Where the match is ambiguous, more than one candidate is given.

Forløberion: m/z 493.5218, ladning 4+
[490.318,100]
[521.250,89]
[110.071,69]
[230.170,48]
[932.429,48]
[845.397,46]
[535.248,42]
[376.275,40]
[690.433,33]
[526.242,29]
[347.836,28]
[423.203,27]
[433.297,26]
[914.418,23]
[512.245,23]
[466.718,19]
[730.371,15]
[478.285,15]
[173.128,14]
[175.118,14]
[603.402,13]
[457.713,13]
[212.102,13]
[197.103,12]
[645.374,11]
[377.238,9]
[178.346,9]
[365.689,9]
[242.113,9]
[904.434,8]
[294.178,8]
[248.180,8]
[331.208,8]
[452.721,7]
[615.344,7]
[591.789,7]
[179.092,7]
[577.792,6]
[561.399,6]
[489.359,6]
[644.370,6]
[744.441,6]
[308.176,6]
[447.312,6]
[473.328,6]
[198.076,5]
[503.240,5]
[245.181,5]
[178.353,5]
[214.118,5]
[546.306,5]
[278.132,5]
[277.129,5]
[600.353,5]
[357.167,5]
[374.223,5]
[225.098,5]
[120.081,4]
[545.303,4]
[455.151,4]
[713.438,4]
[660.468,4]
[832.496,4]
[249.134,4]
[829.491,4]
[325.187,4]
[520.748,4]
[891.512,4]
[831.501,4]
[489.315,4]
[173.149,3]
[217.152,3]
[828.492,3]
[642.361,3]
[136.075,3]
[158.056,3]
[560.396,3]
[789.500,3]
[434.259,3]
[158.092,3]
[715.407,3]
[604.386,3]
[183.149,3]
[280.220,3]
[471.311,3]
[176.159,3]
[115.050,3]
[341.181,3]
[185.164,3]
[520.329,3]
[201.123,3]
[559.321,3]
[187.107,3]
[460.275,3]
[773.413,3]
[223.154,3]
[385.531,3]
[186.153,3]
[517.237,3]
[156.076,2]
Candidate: [+229.1629]-FTHDDSHLVSLGGK[+229.1629]
Probability correct: 99%
Modifications: a TMT 6/10/11-plex tag on the N-terminus and a TMT 6/10/11-plex tag on K14 | Formula: C82[13C]8H141N21[15N]2O26 | Theoretical neutral mass: 1970.0627 Da | Mass error: -2.3 ppm | Matched intensity: 62% | Bonds covered: 13 of 13
Annotation:
376.275 → y1
433.297 → y2
217.152 → y2++
490.318 → y3
603.402 → y4
690.433 → y5
789.500 → y6
520.329 → y8++
377.238 → b1
478.285 → b2
615.344 → b3
308.176 → b3++
730.371 → b4
365.689 → b4++
845.397 → b5
423.203 → b5++
932.429 → b6
466.718 → b6++
535.248 → b7++
357.167 → b7+++
591.789 → b8++
460.275 → b2-H2O
914.418 → b6-H2O
457.713 → b6-H2O++
526.242 → b7-H2O++
904.434 → a6
115.050 → internal GG
173.128 → internal SL-CO
187.107 → internal VS
197.103 → internal SH-CO
201.123 → internal SL
225.098 → internal SH
455.151 → internal HDDS
110.071 → imm. H
120.081 → imm. F
230.170 → whole tag

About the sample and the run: Species in the dataset: Homo sapiens and Mus musculus. Cryo-pulverized tumors lysed in 8M urea, LysC/trypsin digested, TMT11 labelled, high-pH RP fractionated (96 to 25 fractions); Fe-NTA phosphopeptide enrichment; Easy-nLC 1200 with Orbitrap Fusion Lumos, HCD. Sample details: material: patient-derived xenograft tumor; clinical group: ER-positive breast cancer; fraction: 05. Proteins were subjected to digestion with trypsin. Peptide fragmentation: HCD.